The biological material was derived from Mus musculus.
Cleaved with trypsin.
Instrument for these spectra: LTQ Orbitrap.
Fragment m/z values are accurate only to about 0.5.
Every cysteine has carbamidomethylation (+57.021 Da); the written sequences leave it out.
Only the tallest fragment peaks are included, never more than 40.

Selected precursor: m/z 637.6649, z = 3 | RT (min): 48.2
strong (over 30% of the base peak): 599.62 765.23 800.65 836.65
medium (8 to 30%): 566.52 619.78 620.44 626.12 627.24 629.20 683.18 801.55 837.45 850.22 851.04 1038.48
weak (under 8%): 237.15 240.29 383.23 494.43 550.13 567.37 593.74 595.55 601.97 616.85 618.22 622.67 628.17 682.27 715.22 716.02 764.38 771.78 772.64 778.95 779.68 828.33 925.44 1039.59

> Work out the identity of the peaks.
y(13)(2+) 800.65
y(15)(3+) 599.62
b(14)(2+) 836.65
y(12)(2+) 765.23
y(14)(2+) 850.22
y(10)(2+) 627.24
y(2) 240.29
b(4) 383.23
y(5) 595.55

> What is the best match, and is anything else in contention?
DPVAFQHQHQQLLESK[+6.0201], firm, 99%

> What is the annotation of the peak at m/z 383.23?
m/z 383.23 represents b(4), namely the first 4 residues (DPVA), charge 1+.